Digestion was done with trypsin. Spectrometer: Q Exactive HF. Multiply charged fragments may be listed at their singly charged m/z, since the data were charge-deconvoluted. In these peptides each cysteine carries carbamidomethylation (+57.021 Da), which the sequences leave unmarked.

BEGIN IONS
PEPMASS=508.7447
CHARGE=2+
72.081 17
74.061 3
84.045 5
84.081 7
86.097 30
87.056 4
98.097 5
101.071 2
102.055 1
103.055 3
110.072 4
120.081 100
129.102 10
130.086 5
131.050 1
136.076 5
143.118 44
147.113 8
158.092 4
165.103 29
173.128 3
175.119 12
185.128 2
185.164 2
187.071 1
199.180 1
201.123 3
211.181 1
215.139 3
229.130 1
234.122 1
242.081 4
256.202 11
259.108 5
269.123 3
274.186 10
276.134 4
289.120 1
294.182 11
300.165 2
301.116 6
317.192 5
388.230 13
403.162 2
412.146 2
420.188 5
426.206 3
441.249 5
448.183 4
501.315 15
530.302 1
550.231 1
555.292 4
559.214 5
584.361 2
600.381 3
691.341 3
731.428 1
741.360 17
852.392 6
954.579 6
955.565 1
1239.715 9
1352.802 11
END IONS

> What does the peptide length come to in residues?
It has 8 residues.

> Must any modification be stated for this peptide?
No.

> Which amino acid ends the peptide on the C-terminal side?
That is lysine (K).

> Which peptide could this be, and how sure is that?
FQGENFFK
Estimated probability: 99%

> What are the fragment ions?
ion	m/z
y1	147.113
y2	294.182
y3	441.249
y4	555.292
y6	741.360
b2	276.134
y1-H2O	129.102
y1-NH3	130.086
y7-NH3	852.392
y7-H2O(2+)	426.206
b2-NH3	259.108
b5-NH3	559.214
internal-GEN	301.116
internal-GENF	448.183
Imm-E-H2O	84.045
Imm-K-NH3	84.081
Imm-N	87.056
Imm-Q	101.071
Imm-E	102.055
Imm-F	120.081